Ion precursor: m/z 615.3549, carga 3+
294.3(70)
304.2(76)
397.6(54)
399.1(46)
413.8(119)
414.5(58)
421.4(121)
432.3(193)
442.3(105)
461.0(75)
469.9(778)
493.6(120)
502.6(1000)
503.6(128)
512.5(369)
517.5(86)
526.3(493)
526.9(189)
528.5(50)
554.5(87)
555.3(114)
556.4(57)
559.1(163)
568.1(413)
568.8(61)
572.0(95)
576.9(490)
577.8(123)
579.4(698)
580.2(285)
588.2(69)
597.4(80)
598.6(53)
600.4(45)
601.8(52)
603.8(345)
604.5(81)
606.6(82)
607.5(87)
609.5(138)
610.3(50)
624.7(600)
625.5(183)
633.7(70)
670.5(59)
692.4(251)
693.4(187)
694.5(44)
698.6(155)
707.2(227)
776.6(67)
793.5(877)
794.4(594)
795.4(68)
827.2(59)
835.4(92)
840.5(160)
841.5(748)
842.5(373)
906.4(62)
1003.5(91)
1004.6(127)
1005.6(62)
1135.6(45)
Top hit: (+229.16)-LVIN(+0.98)GNPITIFQER (fairly high, 95%)
Modifications: a TMT 6/10/11-plex tag on the N-terminus and deamidation on N4; Formula: C81[13C]4H139N20[15N]O24; Precursor mass error: +1.2 ppm; Explained intensity: 66%; Bond coverage: 11 of 13; Source protein: Glyceraldehyde-3-phosphate dehydrogenase (GAPDH, P04406); Species: Homo sapiens; Stretches of unproven order: L1-V2, G5-N6
Marked peaks:
  304.2 y2
  421.4 b6²⁺
  432.3 y3
  442.3 b2
  469.9 b7²⁺
  493.6 y8-H2O²⁺
  502.6 y8²⁺
  517.5 b8-H2O²⁺
  526.3 b8²⁺
  555.3 b3
  556.4 b3+i
  568.1 b9-H2O²⁺
  576.9 b9²⁺
  579.4 y4
  580.2 y4+i
  588.2 y10²⁺
  609.5 prec-H2O³⁺
  624.7 b10-H2O²⁺
  670.5 b4
  692.4 y5
  707.2 b11²⁺
  793.5 y6
  835.4 b13²⁺
  841.5 b6
  842.5 b6+i
  906.4 y7
  1003.5 y8

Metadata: Biological source: Homo sapiens. Recorded for this sample: fraction: 2. Proteolysis was carried out with trypsin. MS2 spectra: CID, acquired on Orbitrap Fusion Lumos. Fragment masses are of low resolution, good to about 0.5 m/z.